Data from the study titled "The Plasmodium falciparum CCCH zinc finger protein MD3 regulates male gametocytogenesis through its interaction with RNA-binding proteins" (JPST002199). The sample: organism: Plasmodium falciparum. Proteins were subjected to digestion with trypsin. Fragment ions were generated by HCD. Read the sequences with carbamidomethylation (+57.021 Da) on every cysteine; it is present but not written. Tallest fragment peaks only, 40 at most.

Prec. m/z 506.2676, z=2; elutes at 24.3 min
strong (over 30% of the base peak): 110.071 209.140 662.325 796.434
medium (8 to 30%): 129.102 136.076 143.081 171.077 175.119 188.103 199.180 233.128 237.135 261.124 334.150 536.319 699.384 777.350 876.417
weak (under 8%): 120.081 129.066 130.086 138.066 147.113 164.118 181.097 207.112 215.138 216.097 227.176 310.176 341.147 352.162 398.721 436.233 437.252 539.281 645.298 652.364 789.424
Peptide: NTPYVYVR
Match confidence: secure
Alternatives: nothing close
Molecular formula: C47H70N12O13
Calculated mass: 1010.5185 Da
Error: +2.1 ppm
Explained intensity: 21%
Labelled peaks:
y(6)	796.434
y(5)	699.384
a(2)	188.103
y(4)	536.319
y(1)	175.119
Imm-Y	136.076
y(3)	437.252
y(6)²⁺	398.721
b(2)	216.097